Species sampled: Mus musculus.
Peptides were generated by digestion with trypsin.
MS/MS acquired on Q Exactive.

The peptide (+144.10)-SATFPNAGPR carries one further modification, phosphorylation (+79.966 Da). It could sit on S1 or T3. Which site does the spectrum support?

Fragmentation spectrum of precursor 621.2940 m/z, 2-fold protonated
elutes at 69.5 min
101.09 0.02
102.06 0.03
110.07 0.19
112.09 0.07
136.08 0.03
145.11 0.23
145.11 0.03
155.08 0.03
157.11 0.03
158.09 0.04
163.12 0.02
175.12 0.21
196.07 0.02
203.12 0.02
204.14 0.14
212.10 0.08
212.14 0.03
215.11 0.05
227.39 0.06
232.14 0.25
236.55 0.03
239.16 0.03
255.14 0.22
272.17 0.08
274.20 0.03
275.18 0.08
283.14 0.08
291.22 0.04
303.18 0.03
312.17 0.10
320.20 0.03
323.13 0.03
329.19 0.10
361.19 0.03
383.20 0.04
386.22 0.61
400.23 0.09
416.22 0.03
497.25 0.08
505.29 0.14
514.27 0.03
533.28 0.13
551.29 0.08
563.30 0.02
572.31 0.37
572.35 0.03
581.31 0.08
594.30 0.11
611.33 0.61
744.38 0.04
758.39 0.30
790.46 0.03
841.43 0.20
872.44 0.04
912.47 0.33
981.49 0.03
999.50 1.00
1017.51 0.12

T3 fits b1+ at 232.14 and b2+ at 303.18; the alternative, S1, fails to. The peptide is (+144.10)-SAT(+79.97)FPNAGPR, with the modification on T3.

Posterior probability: 99%
Labelled peaks:
Imm-R-NH3: 112.09
tag ion: 145.11
internal GP: 155.08
y1-H2O+: 157.11
y1-NH3+: 158.09
y1+: 175.12
a1+: 204.14
internal PN: 212.10
b1+: 232.14
y2-NH3+: 255.14
y2+: 272.17
a2+: 275.18
internal PNA: 283.14
b2+: 303.18
y3-NH3+: 312.17
y3+: 329.19
y4-NH3+: 383.20
b3-H3PO4+: 386.22
y4+: 400.23
y5-NH3+: 497.25
y5+: 514.27
b4-H3PO4+: 533.28
parent-H3PO4++: 572.31
y6-NH3+: 594.30
y6+: 611.33
b6-H3PO4+: 744.38
y7+: 758.39
y8-H3PO4+: 841.43
b8-H3PO4+: 872.44
y9-H3PO4+: 912.47